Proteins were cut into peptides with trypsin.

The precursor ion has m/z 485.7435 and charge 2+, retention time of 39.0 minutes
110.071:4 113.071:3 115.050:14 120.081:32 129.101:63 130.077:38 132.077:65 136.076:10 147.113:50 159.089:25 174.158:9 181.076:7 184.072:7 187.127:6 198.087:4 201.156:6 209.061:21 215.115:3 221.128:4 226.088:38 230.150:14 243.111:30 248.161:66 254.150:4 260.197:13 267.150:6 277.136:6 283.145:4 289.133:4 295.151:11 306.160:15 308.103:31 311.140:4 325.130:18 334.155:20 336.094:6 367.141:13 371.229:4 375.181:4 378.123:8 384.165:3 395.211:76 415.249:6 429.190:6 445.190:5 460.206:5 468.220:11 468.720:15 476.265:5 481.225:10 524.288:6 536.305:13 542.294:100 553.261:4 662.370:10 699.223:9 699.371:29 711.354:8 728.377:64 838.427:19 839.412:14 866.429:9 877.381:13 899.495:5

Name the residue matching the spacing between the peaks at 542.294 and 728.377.
Observed 186.083, residue mass 186.079, matched to tryptophan (W).

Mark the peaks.
147.11 (y1 +K), 248.16 (y2 +T), 542.29 (y4 +FF), 728.38 (y5 +W), 243.11 (b2 +NQ), 429.19 (b3 +W), 129.10 (y1-H2O), 230.15 (y2-H2O), 524.29 (y4-H2O), 711.35 (y5-NH3), 838.43 (y6-H2O), 839.41 (y6-NH3), 215.12 (a2), 481.23 (int(WFF)), 120.08 (Imm-F), 159.09 (Imm-W)

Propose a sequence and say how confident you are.
NQWFFTK
Confidence: 0.90
Not ruled out: none

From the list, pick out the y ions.
y1, y2, y4 and y5.

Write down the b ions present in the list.
b2 and b3.

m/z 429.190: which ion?
m/z 429.190 is assigned as b3, that is, the first 3 residues (NQW), charge 1+.

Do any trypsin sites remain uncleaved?
No site was missed.